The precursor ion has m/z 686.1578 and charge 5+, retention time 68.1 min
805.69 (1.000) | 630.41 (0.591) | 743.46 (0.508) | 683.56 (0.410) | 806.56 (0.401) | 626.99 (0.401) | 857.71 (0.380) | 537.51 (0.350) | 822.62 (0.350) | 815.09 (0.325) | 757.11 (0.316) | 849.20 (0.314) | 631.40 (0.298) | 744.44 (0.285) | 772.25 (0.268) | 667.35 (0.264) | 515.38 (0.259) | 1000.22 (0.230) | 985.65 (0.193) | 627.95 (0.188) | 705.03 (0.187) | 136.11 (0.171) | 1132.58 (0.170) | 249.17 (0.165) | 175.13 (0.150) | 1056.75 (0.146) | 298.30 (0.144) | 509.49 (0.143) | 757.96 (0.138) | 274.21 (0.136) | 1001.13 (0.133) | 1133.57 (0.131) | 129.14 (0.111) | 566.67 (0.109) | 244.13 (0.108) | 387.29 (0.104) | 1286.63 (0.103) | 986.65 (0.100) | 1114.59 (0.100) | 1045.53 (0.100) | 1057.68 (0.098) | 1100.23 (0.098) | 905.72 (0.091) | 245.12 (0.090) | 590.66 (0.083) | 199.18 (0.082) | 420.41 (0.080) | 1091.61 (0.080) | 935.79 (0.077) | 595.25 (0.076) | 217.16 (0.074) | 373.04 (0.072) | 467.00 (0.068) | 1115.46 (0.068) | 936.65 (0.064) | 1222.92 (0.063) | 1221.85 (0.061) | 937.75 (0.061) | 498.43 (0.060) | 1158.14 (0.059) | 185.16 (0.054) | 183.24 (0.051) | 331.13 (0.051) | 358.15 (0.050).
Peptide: KTDKPRLEDKDDLDVTELSNEELLDQLVR
Confidence: very strong, 99%
Modifications: none
Intensity explained: 40%
Backbone bonds with an ion: 13 of 28
Source protein: Lamina-associated polypeptide 2, isoforms alpha/zeta (Tmpo, Q61033)
Observed mass: 3425.753 Da
Identified fragments: 175.13 y1; 274.21 y2; 387.29 y3; 515.38 y4; 630.41 y5; 743.46 y6; 985.65 y8; 1114.59 y9; 420.41 b7^2; 590.66 b15^3; 935.79 b16^2; 1000.22 b17^2; 667.35 b17^3; 1056.75 b18^2; 705.03 b18^3; 815.09 b21^3; 498.43 y4-NH3; 857.71 b22^3 or y22-H2O^3; 631.40 y5 isotope; 744.44 y6 isotope; 986.65 y8 isotope; 1115.46 y9 isotope

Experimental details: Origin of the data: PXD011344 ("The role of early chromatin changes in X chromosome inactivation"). The sample comes from Mus musculus. Digested with trypsin. Instrument = Orbitrap Fusion; fragmentation = HCD. Fragment m/z values are accurate only to about 0.5.